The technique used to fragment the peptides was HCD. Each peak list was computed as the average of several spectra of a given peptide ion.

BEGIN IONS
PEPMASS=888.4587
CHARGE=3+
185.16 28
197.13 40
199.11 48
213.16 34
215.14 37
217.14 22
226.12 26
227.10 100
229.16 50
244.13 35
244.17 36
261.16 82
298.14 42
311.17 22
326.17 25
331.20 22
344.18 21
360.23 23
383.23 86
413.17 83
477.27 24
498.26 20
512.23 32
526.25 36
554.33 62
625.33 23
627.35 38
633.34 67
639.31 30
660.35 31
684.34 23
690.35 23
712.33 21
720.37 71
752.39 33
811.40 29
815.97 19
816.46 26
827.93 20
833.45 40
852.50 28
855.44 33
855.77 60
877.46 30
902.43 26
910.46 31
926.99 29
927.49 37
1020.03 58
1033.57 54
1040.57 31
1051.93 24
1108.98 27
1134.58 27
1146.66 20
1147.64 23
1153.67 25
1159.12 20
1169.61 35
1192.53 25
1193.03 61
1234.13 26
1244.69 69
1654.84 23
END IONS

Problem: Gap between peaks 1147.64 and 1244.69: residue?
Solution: Difference 97.05, in line with proline (P) (residue mass 97.05).

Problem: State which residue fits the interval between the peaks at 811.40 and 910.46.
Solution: The gap is 99.06, which matches valine (V), residue mass 99.07.

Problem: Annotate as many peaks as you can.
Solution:
mz,ion
261.16,y2
660.35,y5
1147.64,y9
1244.69,y10
1654.84,y14
827.93,y14 2+
877.46,y15 2+
926.99,y16 2+
1020.03,y17 2+
1169.61,y20 2+
1234.13,y21 2+
855.44,y22 3+
197.13,b2
326.17,b3
512.23,b5
811.40,b7
910.46,b8
244.13,y2-NH3
298.14,int PEA
413.17,int PEAD
526.25,int PEADI
712.33,int PEADIW
855.77,y22 3+ M+1
927.49,y16 2+ M+1

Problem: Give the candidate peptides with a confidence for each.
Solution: VPEADIWVVSADHPFNLINWVNK
Certainty: high